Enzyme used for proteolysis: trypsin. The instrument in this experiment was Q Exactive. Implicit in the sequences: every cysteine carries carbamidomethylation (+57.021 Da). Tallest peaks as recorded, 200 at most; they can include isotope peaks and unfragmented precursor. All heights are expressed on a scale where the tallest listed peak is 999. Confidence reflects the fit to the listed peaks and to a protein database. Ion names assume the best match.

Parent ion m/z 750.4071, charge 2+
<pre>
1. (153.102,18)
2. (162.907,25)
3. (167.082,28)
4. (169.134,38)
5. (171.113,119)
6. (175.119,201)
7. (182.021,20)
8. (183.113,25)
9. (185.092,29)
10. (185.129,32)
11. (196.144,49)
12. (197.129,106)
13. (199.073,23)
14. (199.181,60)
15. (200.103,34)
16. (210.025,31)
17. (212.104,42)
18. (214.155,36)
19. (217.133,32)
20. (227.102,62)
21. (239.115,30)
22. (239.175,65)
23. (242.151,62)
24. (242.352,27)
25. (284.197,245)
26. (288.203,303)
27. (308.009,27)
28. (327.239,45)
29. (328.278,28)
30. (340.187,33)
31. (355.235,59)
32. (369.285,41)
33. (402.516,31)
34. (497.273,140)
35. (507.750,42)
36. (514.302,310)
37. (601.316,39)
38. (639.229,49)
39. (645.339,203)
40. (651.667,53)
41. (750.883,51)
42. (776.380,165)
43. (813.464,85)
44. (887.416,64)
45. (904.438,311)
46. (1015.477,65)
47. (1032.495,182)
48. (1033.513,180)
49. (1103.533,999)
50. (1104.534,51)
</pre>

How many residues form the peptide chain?
A total of 13 residues.

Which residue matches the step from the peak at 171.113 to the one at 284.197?
The peaks are 113.084 apart, matching leucine or isoleucine (L/I) with residue mass 113.084.

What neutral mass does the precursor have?
In daltons, 1498.800, from (m/z − 1.00728) × 2.

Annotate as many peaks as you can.
y1 +R = 175.119; y2 +I = 288.203; y4 +PE = 514.302; y5 +M = 645.339; y6 +M = 776.380; y7 +Q = 904.438; y8 +Q = 1032.495; y9 +A = 1103.533; b2 +LG = 171.113; b3 +L = 284.197; y4-NH3 = 497.273; y7-NH3 = 887.416; y8-NH3 = 1015.477; y8-H2O²⁺ = 507.750; b2-H2O = 153.102; int LA = 185.129; int AQ = 200.103; int PE = 227.102; int PEI = 340.187; int GLLA = 355.235; y9 13C = 1104.534

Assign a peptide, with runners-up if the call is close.
LGLLAQQMMPEIR, probability 99%

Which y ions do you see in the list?
y1, y2, y4, y5, y6, y7, y8 and y9.

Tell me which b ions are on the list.
b2 and b3.

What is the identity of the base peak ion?
m/z 1103.533 is identified as y9, representing the last 9 residues (AQQMMPEIR), charge 1+.

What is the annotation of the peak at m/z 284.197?
The signal at m/z 284.197 is annotated b3: the first 3 residues (LGL), charge 1+.